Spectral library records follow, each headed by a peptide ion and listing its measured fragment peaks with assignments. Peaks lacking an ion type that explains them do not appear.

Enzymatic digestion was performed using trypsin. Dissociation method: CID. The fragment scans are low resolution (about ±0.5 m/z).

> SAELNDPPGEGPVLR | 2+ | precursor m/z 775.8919
productMz 401.22, I 10, ion b4
productMz 515.27, I 8, ion b5
productMz 541.30, I 16, ion y5
productMz 612.23, I 8, ion b6-18
productMz 613.19, I 17, ion b6-17
productMz 630.28, I 42, ion b6
productMz 631.17, I 17, ion b6 iso1
productMz 670.42, I 9, ion y6
productMz 697.03, I 12, ion y13^2
productMz 727.35, I 12, ion y7
productMz 766.63, I 41, ion precursor-18^2
productMz 881.37, I 8, ion b9
productMz 882.28, I 6, ion b9 iso1
productMz 921.49, I 100, ion y9
productMz 922.55, I 39, ion y9 iso1
productMz 1010.40, I 8, ion b10
productMz 1036.56, I 18, ion y10
productMz 1037.51, I 8, ion y10 iso1
productMz 1150.45, I 12, ion y11
Confidence: high

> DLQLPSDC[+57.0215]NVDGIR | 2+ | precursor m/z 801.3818
productMz 357.12, I 17, ion b3
productMz 460.18, I 4, ion y4
productMz 470.17, I 20, ion b4
productMz 566.97, I 8, ion y10^2
productMz 623.50, I 13, ion y11^2
productMz 673.33, I 5, ion y6
productMz 687.43, I 15, ion y12^2
productMz 769.42, I 8, ion b7
productMz 792.06, I 16, ion precursor-18^2
productMz 833.35, I 4, ion y7
productMz 1035.44, I 5, ion y9
productMz 1132.48, I 100, ion y10
productMz 1133.49, I 38, ion y10 iso1
productMz 1142.55, I 5, ion b10
productMz 1245.58, I 15, ion y11
productMz 1246.53, I 4, ion y11 iso1
productMz 1427.56, I 4, ion b13
Confidence: high

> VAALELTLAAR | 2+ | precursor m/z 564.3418
productMz 246.07, I 12, ion y2
productMz 317.15, I 23, ion y3
productMz 327.21, I 9, ion a4
productMz 355.20, I 9, ion b4
productMz 430.18, I 16, ion y4
productMz 484.33, I 13, ion b5
productMz 531.29, I 29, ion y5
productMz 555.40, I 100, ion precursor-18^2
productMz 597.33, I 18, ion b6
productMz 644.47, I 31, ion y6
productMz 773.42, I 31, ion y7
productMz 774.47, I 10, ion y7 iso1
productMz 793.46, I 10, ion b8-18
productMz 811.47, I 12, ion b8
productMz 882.58, I 8, ion b9
productMz 886.58, I 13, ion y8
Confidence: high